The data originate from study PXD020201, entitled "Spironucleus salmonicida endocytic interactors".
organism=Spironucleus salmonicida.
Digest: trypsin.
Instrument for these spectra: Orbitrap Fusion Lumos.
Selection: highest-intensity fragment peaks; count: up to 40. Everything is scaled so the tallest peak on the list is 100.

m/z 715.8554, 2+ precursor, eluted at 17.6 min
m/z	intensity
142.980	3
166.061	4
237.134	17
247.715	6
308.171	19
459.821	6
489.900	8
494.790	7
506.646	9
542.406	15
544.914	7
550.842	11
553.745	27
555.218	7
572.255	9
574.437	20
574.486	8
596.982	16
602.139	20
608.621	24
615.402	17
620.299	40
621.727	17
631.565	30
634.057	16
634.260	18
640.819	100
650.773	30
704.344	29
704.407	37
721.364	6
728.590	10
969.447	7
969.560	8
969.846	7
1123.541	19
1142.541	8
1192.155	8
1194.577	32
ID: VHAVSTDMQSVTR - 90%
Formula: C58H99N19O21S; Calculated monoisotopic mass: 1429.6984 Da; Error: -1.5 ppm; Explained intensity: 19%; Bond coverage: 4 of 12; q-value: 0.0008; Protein match: Uncharacterized protein (SS50377_14156, V6LYH7); Protein's organism: Spironucleus salmonicida; Measured neutral mass: 1429.696 Da; Order taken from the database: V1-H2, V4-D7, M8-Q9, S10-R13
Explained peaks: y6 at 721.364; y10 at 1123.541; y11 +A at 1194.577; b2 +VH at 237.134; b3 +A at 308.171; b9 at 969.447; y6-NH3 at 704.344